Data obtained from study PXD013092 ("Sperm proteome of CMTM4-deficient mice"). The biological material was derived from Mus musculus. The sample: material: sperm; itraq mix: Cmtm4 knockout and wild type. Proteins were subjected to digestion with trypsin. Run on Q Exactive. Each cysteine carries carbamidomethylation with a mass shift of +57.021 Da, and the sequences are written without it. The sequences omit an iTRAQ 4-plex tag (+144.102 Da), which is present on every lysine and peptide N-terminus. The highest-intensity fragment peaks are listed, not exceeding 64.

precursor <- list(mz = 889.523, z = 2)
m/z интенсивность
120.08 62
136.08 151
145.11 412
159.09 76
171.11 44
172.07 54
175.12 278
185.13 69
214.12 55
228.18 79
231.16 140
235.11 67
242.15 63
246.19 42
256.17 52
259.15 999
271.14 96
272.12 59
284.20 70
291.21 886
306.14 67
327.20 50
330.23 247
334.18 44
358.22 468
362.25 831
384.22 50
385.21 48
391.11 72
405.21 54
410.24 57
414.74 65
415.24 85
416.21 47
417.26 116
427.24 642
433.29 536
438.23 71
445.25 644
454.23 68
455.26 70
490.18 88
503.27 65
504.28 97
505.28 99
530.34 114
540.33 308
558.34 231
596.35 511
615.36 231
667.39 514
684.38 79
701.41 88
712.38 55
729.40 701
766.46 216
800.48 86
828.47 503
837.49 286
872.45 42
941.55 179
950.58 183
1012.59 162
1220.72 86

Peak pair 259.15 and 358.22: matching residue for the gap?
A difference of 99.07 is observed; it matches valine (V), residue mass 99.07.

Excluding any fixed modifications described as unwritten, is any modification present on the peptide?
No reportable modification.

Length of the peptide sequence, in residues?
15 residues in total.

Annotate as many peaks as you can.
136.08 -> immonium Y, 145.11 -> tag ion, 171.11 -> int. LG, 172.07 -> int. GN, 185.13 -> int. LA, 214.12 -> int. NV, 231.16 -> a1, 235.11 -> int. AY, 242.15 -> int. AVA, 259.15 -> b1, 271.14 -> int. GNV, 284.20 -> int. VLA, 291.21 -> y1, 306.14 -> int. AYA, 327.20 -> int. NVL, 330.23 -> a2, 334.18 -> int. VAY, 358.22 -> b2, 362.25 -> y2, 384.22 -> int. LGNV, 405.21 -> int. AVAY, 417.26 -> a3, 427.24 -> b3-H2O, 433.29 -> y3, 445.25 -> b3, 530.34 -> a4, 540.33 -> b4-H2O, 558.34 -> b4, 596.35 -> y4, 615.36 -> b5, 667.39 -> y5, 701.41 -> a6, 712.38 -> b6-NH3, 729.40 -> b6, 766.46 -> y6, 800.48 -> a7, 828.47 -> b7, 837.49 -> y7, 941.55 -> b8, 950.58 -> y8, 1012.59 -> b9, 1220.72 -> y11

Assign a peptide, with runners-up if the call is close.
NVSLGNVLAVAYAAK
Confidence in the match: 0.99
Runners-up: nothing close

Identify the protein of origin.
Dipeptidyl peptidase 3 (Dpp3, Q99KK7), residues 406 to 420; number of other genes with the same peptide: 1.

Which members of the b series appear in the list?
b1, b2, b3, b4, b5, b6, b7, b8 and b9.

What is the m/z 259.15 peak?
m/z 259.15 is due to b1, that is, the first residue (N), charge 1+.